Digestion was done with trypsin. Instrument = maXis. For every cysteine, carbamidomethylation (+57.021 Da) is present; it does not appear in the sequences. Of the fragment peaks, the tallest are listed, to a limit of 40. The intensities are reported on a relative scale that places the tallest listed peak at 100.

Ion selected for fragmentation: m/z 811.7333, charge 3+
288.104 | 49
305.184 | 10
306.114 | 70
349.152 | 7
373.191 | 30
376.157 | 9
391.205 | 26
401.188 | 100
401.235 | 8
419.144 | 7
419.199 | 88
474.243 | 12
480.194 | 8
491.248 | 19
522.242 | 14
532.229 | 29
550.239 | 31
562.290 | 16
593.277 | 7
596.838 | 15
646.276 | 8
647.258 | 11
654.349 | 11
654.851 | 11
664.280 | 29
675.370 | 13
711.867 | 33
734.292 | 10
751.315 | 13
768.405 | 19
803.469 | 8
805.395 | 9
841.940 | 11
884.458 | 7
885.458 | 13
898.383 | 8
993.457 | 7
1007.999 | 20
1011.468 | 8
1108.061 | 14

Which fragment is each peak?
305.18: y3 +SAK
491.25: y5 +GE
562.29: y6 +A
675.37: y7 +L
803.47: y8 +K
596.84: y11^2+ +IFE
654.35: y12^2+ +D
711.87: y13^2+ +N(deam)
768.41: y14^2+ +I
841.94: y15^2+ +F
885.46: y16^2+ +S
1008.00: y18^2+ +MN
1108.06: y20^2+ +SI
306.11: b3 +AM(ox)S
419.20: b4 +I
550.24: b5 +M
664.28: b6 +N
751.32: b7 +S
898.38: b8 +F
1011.47: b9 +I
288.10: b3-H2O
401.19: b4-H2O
532.23: b5-H2O
646.28: b6-H2O
647.26: b6-NH3
734.29: b7-NH3
993.46: b9-H2O
391.21: a4
522.24: a5
349.15: internal NSF
480.19: internal MNSF
654.85: y12^2+ iso1

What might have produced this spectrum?
AM(ox)SIMNSFIN(deam)DIFEKLAGESAK
Confidence: 98%

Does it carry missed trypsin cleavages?
The number of missed sites is 1: after K15.

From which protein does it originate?
Histone H2B (F2DP48), residues 262 to 283; number of other genes with the same peptide: 17.